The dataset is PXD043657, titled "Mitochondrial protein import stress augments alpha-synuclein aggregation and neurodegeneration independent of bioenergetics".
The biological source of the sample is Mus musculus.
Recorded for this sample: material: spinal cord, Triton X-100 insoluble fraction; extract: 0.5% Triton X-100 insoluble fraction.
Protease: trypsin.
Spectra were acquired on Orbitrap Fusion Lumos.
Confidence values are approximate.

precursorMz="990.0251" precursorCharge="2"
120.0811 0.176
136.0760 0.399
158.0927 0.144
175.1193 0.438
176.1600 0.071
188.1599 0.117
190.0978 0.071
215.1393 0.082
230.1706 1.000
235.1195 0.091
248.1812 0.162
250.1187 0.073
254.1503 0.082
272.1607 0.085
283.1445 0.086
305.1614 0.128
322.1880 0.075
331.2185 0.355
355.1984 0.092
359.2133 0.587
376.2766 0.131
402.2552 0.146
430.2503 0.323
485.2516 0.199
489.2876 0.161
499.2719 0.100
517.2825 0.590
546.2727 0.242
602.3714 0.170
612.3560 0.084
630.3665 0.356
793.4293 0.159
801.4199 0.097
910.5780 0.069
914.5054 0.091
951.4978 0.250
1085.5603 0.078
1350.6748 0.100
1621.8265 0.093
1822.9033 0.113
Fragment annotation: imm(F) 120.0811 | imm(Y) 136.0760 | y1-NH3 158.0927 | y1 175.1193 | internal IT 215.1393 | cleaved tag 230.1706 | internal ASI-H2O 254.1503 | internal ASI 272.1607 | y2-NH3 305.1614 | y2 322.1880 | a1 331.2185 | b1 359.2133 | a2 402.2552 | b2 430.2503 | y3 485.2516 | a3 489.2876 | b3-H2O 499.2719 | b3 517.2825 | a4 602.3714 | b4-H2O 612.3560 | b4 630.3665 | b5 793.4293 | b7 951.4978 | y9 1085.5603
Hits:
1. [+229.1629]-EASIYTGITLSEYFR [0.99]
Chemical formula: C88[13C]4H140N19[15N]O28
Precursor error: +5.4 ppm
Share of listed intensity explained: 78%
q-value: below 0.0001
Protein: V-type proton ATPase catalytic subunit A (Atp6v1a, P50516)
Location: 324-338
Residues the ladder does not order: I8-E12